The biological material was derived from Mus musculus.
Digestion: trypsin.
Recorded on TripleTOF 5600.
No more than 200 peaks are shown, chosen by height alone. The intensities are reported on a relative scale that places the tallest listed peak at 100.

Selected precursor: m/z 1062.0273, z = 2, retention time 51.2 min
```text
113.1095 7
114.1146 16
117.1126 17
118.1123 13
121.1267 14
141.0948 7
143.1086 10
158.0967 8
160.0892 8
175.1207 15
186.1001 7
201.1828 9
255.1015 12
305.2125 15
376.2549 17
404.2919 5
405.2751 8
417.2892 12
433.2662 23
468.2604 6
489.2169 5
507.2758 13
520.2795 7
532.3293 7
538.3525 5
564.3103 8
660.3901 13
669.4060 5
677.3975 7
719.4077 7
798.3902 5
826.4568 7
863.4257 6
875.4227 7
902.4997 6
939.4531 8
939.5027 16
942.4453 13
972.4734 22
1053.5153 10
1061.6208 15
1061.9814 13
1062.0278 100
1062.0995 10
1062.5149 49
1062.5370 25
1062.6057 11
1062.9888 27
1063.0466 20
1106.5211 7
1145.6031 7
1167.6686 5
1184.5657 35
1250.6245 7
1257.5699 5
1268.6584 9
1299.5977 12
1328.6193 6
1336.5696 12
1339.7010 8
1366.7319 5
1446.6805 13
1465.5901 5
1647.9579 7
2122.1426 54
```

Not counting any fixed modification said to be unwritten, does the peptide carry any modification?
Yes, the peptide carries an iTRAQ 8-plex tag on the N-terminus.

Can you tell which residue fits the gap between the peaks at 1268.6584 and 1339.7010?
The residue mass of alanine (A) is 71.0371, which matches the gap of 71.0426.

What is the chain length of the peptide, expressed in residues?
15 amino acid residues.

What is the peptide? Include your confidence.
  (+304.21)-QMLFDLESAYNAFNR (prob. 0.99)

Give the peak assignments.
ion	m/z
reporter ion	113.1095
reporter ion	114.1146
reporter ion	117.1126
reporter ion	118.1123
y_1	175.1207
intact tag	305.2125
a_1	405.2751
b_1	433.2662
y_4	507.2758
b_2	564.3103
b_3	677.3975
b_5	939.5027
y_8	942.4453
parent-NH3++	1053.5153
y_10	1184.5657
b_8-H2O	1250.6245
b_8	1268.6584
y_11	1299.5977
b_9	1339.7010
y_12	1446.6805